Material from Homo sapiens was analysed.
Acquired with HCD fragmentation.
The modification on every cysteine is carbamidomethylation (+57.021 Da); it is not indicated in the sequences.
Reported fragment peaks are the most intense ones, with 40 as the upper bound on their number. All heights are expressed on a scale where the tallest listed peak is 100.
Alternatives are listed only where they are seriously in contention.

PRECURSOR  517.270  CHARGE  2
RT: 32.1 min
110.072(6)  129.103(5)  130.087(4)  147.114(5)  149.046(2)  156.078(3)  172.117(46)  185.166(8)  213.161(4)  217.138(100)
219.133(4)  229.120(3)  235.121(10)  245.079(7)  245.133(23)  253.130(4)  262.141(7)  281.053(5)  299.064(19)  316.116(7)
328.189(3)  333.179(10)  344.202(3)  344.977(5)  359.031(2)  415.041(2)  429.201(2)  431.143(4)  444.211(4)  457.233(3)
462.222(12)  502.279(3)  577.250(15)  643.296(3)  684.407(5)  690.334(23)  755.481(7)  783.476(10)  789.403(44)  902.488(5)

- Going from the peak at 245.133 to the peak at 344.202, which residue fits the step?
  Peak-to-peak difference 99.069; matches valine (V), residue mass 99.068.

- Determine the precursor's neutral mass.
  It comes to 1032.525 Da, via (m/z − 1.00728) × 2.

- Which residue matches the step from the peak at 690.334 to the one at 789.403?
  The spacing of 99.069 matches valine (V), whose residue mass is 99.068.

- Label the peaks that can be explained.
  a2	217.138
y7	789.403
b2	245.133
y6	690.334
y5	577.250
y4	462.222
y3	333.179
internal IV-CO	185.166
y2	262.141
internal DE	245.079
internal DEA	316.116
y1	147.114
y1-H2O	129.103
y8	902.488
internal IV	213.161
internal DEAD	431.143
y4-H2O	444.211
y1-NH3	130.087
internal LD	229.120
internal VLD	328.189
b3	344.202
internal VLDE	457.233
internal LDEA	429.201

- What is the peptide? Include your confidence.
  1. MIVLDEADK: very strong, 99%

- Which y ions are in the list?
  y1, y2, y3, y4, y5, y6, y7 and y8.

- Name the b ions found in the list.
  b2 and b3.

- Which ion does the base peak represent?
  m/z: 217.138 | Ion: a2 | Description: the first 2 residues (MI), charge 1+, minus CO

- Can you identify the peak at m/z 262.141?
  Peak at m/z 262.141, assigned y2: the last 2 residues (DK), charge 1+.